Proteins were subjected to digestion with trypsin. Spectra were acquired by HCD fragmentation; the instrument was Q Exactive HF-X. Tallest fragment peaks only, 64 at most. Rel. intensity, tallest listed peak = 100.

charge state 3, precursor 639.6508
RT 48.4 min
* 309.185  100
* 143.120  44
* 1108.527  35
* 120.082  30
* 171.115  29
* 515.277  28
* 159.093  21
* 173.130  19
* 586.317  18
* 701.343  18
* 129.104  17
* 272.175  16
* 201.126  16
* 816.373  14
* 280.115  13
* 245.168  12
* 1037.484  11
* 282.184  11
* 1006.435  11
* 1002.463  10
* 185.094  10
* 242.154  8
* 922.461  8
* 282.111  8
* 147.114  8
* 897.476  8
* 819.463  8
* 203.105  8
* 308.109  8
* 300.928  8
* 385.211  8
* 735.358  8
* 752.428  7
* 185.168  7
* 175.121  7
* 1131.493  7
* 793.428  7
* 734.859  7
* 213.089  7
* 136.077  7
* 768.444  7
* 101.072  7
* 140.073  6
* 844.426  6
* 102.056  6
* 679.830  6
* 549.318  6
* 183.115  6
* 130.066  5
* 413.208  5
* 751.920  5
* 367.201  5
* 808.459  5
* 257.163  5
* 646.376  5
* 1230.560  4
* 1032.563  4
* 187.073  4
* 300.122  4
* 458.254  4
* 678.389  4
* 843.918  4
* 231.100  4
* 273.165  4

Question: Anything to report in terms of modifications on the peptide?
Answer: No modification to report.

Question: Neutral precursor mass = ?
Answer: Computed: 1915.931 Da. Method: (m/z − 1.00728) × 3.

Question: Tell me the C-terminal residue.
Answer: Arginine, symbol R.

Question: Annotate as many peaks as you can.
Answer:
  175.12 y1+
  272.18 y2+
  458.25 y3+
  515.28 y4+
  586.32 y5+
  701.34 y6+
  816.37 y7+
  1002.46 y8+
  1131.49 y9+
  1230.56 y10+
  679.83 y11++
  843.92 y14++
  231.10 b2+
  734.86 y12-H2O++
  735.36 y12-NH3++
  213.09 b2-H2O+
  300.12 b3-H2O+
  413.21 b4-H2O+
  768.44 b7-H2O+
  385.21 b7-NH3++
  897.48 b8-H2O+
  102.06 a1+
  203.11 a2+
  101.07 imm. Q
  159.09 imm. W
  844.43 y14++ isotope

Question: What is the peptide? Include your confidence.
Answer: ETSIQKVEWDDAGWPR
Certainty: almost certain
Probable second peptide in the scan: AVADEDFEAALK, 2+, precursor 639.82. Ions: y1+ 147.11, b2+ 171.12, b3+ 242.15, y6+ 678.39, y8+ 922.46, y9+ 1037.48, y10+ 1108.53